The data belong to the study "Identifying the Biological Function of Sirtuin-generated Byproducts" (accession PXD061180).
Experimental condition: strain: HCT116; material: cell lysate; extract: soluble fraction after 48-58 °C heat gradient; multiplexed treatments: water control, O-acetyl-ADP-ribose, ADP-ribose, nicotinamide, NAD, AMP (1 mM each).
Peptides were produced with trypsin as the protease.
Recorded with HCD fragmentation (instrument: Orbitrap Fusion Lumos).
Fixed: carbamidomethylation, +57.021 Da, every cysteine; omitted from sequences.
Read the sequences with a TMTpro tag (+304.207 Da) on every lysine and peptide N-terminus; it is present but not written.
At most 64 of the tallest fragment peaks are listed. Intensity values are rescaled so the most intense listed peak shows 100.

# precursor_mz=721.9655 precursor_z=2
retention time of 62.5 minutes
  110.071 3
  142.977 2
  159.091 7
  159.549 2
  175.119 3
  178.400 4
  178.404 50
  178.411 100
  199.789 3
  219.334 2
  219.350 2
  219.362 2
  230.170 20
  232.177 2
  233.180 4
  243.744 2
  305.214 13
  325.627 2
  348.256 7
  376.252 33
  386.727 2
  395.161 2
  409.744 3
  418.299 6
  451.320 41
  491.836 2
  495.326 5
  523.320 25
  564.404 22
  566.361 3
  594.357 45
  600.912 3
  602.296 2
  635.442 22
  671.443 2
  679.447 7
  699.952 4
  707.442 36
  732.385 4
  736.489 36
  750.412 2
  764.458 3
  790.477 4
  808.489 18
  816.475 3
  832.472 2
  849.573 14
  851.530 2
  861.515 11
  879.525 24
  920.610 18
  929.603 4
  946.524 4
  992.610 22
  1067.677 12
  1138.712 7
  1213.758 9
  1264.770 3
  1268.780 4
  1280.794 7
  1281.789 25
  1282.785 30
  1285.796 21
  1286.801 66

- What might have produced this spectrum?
  - AFAITAIK 99%

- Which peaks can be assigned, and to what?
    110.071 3 [?]
  142.977 2 [?]
  159.091 7 [?]
  159.549 2 [?]
  175.119 3 [?]
  178.400 4 [?]
  178.404 50 [?]
  178.411 100 [?]
  199.789 3 [?]
  219.334 2 [?]
  219.350 2 [?]
  219.362 2 [?]
  230.170 20 [?]
  232.177 2 [?]
  233.180 4 [?]
  243.744 2 [?]
  305.214 13 [intact tag]
  325.627 2 [?]
  348.256 7 [a1]
  376.252 33 [b1]
  386.727 2 [?]
  395.161 2 [?]
  409.744 3 [?]
  418.299 6 [?]
  451.320 41 [y1]
  491.836 2 [?]
  495.326 5 [a2]
  523.320 25 [b2]
  564.404 22 [y2]
  566.361 3 [a3]
  594.357 45 [b3]
  600.912 3 [?]
  602.296 2 [?]
  635.442 22 [y3]
  671.443 2 [?]
  679.447 7 [a4]
  699.952 4 [?]
  707.442 36 [b4]
  732.385 4 [?]
  736.489 36 [y4]
  750.412 2 [?]
  764.458 3 [?]
  790.477 4 [b5-H2O]
  808.489 18 [b5]
  816.475 3 [?]
  832.472 2 [?]
  849.573 14 [y5]
  851.530 2 [a6]
  861.515 11 [b6-H2O]
  879.525 24 [b6]
  920.610 18 [y6]
  929.603 4 [?]
  946.524 4 [?]
  992.610 22 [b7]
  1067.677 12 [y7]
  1138.712 7 [?]
  1213.758 9 [?]
  1264.770 3 [?]
  1268.780 4 [?]
  1280.794 7 [?]
  1281.789 25 [?]
  1282.785 30 [?]
  1285.796 21 [?]
  1286.801 66 [?]